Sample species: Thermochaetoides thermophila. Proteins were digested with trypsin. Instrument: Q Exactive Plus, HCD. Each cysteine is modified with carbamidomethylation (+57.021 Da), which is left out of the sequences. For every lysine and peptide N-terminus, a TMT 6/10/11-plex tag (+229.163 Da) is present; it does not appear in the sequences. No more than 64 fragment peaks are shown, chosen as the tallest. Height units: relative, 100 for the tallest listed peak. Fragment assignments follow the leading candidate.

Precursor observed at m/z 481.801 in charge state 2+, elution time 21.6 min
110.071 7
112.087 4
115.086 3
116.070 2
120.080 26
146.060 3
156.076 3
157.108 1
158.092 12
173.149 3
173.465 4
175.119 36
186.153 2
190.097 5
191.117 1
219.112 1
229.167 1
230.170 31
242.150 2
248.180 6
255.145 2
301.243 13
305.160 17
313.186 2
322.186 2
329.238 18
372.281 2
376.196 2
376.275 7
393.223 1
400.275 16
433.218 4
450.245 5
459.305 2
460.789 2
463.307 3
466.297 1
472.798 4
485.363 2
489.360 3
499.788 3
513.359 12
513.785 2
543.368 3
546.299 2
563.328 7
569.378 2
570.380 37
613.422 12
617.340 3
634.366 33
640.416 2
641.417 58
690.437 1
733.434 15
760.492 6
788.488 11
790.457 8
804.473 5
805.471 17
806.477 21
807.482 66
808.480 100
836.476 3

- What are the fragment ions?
  y(1) +R (175.119) | y(2) +F (322.186) | y(3) +A (393.223) | y(4) +G (450.245) | y(5) +L (563.328) | y(6) +A (634.366) | b(1) +V (329.238) | b(2) +A (400.275) | b(3) +L (513.359) | b(4) +G (570.380) | b(5) +A (641.417) | b(6) +F (788.488) | y(1)-H2O (157.108) | y(1)-NH3 (158.092) | y(2)-NH3 (305.160) | y(3)-NH3 (376.196) | y(4)-NH3 (433.218) | y(5)-NH3 (546.299) | y(6)-NH3 (617.340) | a(1) (301.243) | a(2) (372.281) | a(3) (485.363) | a(5) (613.422) | a(6) (760.492) | parent-H2O^2+ (472.798) | internal-AF-CO (191.117) | internal-AF (219.112) | internal-ALG (242.150) | internal-ALGA (313.186) | immonium R-NH3 (112.087) | immonium F (120.080) | cleaved tag (230.170)

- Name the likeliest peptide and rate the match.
  1) VALGAFR | very strong

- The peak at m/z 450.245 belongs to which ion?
  Peak m/z 450.245 -> y(4): the last 4 residues (GAFR), charge 1+.

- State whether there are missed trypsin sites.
  No missed sites.